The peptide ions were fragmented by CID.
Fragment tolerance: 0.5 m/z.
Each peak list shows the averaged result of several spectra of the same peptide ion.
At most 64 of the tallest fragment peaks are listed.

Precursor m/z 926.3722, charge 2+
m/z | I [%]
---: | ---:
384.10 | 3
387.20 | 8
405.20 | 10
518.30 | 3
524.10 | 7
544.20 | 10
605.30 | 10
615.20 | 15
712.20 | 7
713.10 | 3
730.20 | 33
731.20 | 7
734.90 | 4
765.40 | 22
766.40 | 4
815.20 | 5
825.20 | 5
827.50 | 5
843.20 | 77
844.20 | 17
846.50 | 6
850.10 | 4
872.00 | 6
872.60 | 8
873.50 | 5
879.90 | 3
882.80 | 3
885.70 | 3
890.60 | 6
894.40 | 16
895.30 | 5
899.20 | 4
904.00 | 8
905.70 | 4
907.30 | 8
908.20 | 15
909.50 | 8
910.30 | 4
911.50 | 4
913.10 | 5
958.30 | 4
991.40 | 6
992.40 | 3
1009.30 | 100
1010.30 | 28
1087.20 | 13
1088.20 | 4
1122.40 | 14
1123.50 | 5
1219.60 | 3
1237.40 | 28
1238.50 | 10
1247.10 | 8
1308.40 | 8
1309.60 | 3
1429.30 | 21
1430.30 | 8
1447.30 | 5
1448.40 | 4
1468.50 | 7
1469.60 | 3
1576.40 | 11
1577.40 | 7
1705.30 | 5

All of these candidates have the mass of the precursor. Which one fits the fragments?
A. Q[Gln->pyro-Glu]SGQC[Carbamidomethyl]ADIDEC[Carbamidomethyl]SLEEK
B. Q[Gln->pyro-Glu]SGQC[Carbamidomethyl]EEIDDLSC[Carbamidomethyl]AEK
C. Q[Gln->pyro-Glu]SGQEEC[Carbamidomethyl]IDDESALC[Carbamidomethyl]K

A, i.e. Q[Gln->pyro-Glu]SGQC[Carbamidomethyl]ADIDEC[Carbamidomethyl]SLEEK. In terms of matched b and y ions, the counts are 23 for A, 8 for B and 6 for C.

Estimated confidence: very high
Annotated peaks:
- 405.20: y3 +EEK
- 518.30: y4 +L
- 605.30: y5 +S
- 765.40: y6 +C[Carbamidomethyl]
- 894.40: y7 +E
- 1009.30: y8 +D
- 1122.40: y9 +I
- 1237.40: y10 +D
- 1308.40: y11 +A
- 1468.50: y12 +C[Carbamidomethyl]
- 734.90: y12++
- 827.50: y14++ +GQ
- 384.10: b4
- 544.20: b5 +C[Carbamidomethyl]
- 615.20: b6 +A
- 730.20: b7 +D
- 843.20: b8 +I
- 958.30: b9 +D
- 1087.20: b10 +E
- 1447.30: b13 +C[Carbamidomethyl]SL
- 1576.40: b14 +E
- 387.20: y3-H2O
- 991.40: y8-H2O
- 712.20: b7-H2O
- 825.20: b8-H2O
- 1429.30: b13-H2O
- 815.20: a8
- 731.20: b7 isotope
- 766.40: y6 isotope
- 844.20: b8 isotope
- 895.30: y7 isotope
- 1010.30: y8 isotope
- 1088.20: b10 isotope
- 1123.50: y9 isotope
- 1238.50: y10 isotope
- 1309.60: y11 isotope
- 1430.30: b13-H2O isotope
- 1448.40: b13 isotope
- 1469.60: y12 isotope
- 1577.40: b14 isotope